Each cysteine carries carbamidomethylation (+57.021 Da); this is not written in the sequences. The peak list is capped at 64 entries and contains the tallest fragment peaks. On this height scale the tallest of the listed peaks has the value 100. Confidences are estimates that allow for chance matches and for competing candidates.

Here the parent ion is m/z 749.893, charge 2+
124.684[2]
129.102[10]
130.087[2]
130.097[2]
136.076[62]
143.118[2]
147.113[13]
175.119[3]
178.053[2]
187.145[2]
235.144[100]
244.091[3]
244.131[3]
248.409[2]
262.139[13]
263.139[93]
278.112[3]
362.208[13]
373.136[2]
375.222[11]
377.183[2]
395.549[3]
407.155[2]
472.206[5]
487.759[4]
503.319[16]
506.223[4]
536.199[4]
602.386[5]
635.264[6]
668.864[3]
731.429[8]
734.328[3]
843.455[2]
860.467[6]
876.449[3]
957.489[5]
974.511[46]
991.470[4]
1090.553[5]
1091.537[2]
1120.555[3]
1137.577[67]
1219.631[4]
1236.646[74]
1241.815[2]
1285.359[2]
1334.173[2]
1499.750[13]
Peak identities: 147.11 = y(1) +K, 262.14 = y(2) +D, 375.22 = y(3) +I, 503.32 = y(4) +K, 602.39 = y(5) +V, 731.43 = y(6) +E, 860.47 = y(7) +E, 974.51 = y(8) +N, 487.76 = y(8)^2+, 1137.58 = y(9) +Y, 1236.65 = y(10) +V, 263.14 = b(2) +YV, 362.21 = b(3) +V, 129.10 = y(1)-H2O, 130.09 = y(1)-NH3, 244.13 = y(2)-H2O, 957.49 = y(8)-NH3, 1120.56 = y(9)-NH3, 1219.63 = b(10)-H2O, 235.14 = a(2), 244.09 = NE internal, 278.11 = YN internal, 373.14 = NEE internal, 377.18 = VYN internal, 407.16 = YNE internal, 472.21 = NEEV internal, 506.22 = VYNE internal, 536.20 = YNEE internal, 136.08 = imm(Y)
Sequence: YVVYNEEVKIDK
ID confidence: secure
Alternatives: none close
Modifications: none
Monoisotopic mass: 1497.7715 Da
Explained intensity: 90%
Bond coverage: 10 of 11
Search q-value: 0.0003
Protein's organism: Flavobacterium johnsoniae
Observed mass: 1497.771 Da
Stretches of unproven order: Y1-V2

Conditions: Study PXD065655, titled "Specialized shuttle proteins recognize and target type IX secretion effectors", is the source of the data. This sample is of Flavobacterium johnsoniae origin. Proteins were subjected to digestion with trypsin. Tandem mass spectra were obtained on Q Exactive Plus. Charge deconvolution was applied to those fragments whose charge was readable.